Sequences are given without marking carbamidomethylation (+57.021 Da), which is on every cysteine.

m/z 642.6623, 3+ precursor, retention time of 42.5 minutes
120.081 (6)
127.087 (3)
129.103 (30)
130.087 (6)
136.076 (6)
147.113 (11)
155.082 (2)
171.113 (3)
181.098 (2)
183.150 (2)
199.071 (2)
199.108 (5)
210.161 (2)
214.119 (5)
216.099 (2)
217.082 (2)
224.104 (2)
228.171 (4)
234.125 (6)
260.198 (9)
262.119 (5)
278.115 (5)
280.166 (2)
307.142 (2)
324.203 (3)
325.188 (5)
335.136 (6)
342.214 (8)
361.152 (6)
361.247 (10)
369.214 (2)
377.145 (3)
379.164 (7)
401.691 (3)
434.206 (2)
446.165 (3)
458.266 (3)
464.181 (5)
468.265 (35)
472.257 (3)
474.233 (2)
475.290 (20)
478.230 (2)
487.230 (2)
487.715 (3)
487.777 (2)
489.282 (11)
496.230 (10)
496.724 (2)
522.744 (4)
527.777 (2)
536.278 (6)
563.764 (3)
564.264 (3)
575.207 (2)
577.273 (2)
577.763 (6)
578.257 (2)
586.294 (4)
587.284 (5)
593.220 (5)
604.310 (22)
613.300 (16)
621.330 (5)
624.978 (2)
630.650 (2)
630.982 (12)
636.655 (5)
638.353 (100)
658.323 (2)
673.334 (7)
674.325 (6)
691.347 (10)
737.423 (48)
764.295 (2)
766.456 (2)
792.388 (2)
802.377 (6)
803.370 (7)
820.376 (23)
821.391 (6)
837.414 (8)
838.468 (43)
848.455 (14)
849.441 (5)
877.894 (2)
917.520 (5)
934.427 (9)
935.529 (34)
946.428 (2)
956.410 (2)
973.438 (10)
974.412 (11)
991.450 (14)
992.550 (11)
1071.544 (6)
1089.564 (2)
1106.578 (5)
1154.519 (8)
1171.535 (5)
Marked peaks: {"638.353": "y5", "737.423": "y6", "838.468": "y7", "468.265": "y8++", "935.529": "y8", "129.103": "y1-H2O", "820.376": "b7", "604.310": "b5", "475.290": "y4", "991.450": "b9", "147.113": "y1", "974.412": "b9-NH3", "992.550": "y9", "489.282": "b4", "496.230": "b9++", "691.347": "b6", "361.247": "y3", "973.438": "b9-H2O", "934.427": "b8", "260.198": "y2", "342.214": "b3", "673.334": "b6-H2O", "379.164": "YNT internal", "803.370": "b7-NH3", "802.377": "b7-H2O", "136.076": "Imm-Y", "361.152": "YNT-H2O internal", "120.081": "Imm-F", "130.087": "y1-NH3", "674.325": "b6-NH3", "234.125": "NF-CO internal", "262.119": "NF internal", "1171.535": "b11-H2O", "636.655": "prec-H2O+++", "199.108": "PT internal", "214.119": "VN internal", "1106.578": "y10", "464.181": "NFDS internal", "621.330": "y5-NH3", "587.284": "b5-NH3", "325.188": "b3-NH3", "278.115": "YN internal", "917.520": "y8-H2O", "228.171": "b2", "586.294": "b5-H2O", "472.257": "b4-NH3", "487.715": "b9-NH3++", "127.087": "GP-CO internal", "171.113": "PT-CO internal", "401.691": "b7-H2O++", "324.203": "b3-H2O", "377.145": "NFD internal", "458.266": "y4-NH3", "199.071": "SE-H2O internal", "210.161": "b2-H2O", "155.082": "GP internal", "1089.564": "y10-NH3", "216.099": "NT internal", "217.082": "SE internal", "181.098": "PT-H2O internal", "792.388": "a7", "487.230": "b9-H2O++", "487.777": "y9-H2O++", "369.214": "y6++", "478.230": "TVYN internal"}
Top hit: KVNFDSENGPTVYNTLK
Posterior probability: 99%
Calculated mass: 1924.9531 Da
Mass error: +6.2 ppm
Explained intensity: 82%
Source protein: Protein tyrosine phosphatase domain-containing protein 1 (PTPDC1, A2A3K4)
Residues the ladder does not order: K1-V2

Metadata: The sample comes from Homo sapiens. The technique used to fragment the peptides was HCD.